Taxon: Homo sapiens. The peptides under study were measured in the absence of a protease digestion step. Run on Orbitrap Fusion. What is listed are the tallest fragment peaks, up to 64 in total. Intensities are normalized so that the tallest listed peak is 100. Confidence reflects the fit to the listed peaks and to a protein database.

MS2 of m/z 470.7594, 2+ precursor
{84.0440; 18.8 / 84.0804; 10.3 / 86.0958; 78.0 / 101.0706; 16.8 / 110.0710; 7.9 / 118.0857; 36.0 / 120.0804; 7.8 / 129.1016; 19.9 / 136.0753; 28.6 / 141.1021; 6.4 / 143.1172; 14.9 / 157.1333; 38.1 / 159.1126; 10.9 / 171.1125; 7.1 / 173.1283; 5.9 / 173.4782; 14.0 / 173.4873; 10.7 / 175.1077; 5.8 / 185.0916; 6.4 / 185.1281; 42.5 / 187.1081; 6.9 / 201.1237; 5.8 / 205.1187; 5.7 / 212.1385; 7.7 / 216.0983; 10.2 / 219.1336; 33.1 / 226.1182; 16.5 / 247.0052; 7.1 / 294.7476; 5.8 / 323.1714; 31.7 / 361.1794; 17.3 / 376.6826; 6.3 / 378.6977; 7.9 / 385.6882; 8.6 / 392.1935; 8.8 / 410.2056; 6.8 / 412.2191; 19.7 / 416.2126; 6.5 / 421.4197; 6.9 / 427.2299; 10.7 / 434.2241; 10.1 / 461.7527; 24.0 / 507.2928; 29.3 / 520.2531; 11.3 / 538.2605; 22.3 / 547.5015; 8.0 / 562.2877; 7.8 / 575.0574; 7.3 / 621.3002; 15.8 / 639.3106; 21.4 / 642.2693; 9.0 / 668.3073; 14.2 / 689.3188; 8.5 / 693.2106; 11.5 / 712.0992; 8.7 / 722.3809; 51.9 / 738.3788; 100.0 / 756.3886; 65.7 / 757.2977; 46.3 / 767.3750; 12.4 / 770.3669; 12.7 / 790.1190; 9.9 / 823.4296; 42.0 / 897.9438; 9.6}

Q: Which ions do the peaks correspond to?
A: 118.0857 y_1 +V | 219.1336 y_2 +T | 434.2241 y_4 +SQ | 562.2877 y_5 +Q | 756.3886 y_7 +PP | 185.1281 b_2 +IA | 507.2928 b_5 +PPQ | 722.3809 b_7 +SQ | 823.4296 b_8 +T | 201.1237 y_2-H2O | 416.2126 y_4-H2O | 738.3788 y_7-H2O | 157.1333 a_2 | 461.7527 precursor-H2O^2 | 216.0983 int QS | 226.1182 int PQ | 323.1714 int PPQ | 410.2056 int PPQS | 538.2605 int PPQSQ | 639.3106 int PPQSQT | 84.0440 imm(Q-NH3) | 86.0958 imm(L/I) | 101.0706 imm(Q)

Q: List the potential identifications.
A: {"IAPPQSQTV": 0.98}

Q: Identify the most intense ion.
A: At m/z 738.3788 the ion is y_7-H2O, which denotes the last 7 residues (PPQSQTV), charge 1+ after loss of water.

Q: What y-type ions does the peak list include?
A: y1, y2, y4, y5 and y7.

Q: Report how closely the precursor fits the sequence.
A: Taking 470.7585 as the calculated m/z, the error equals +1.8 ppm.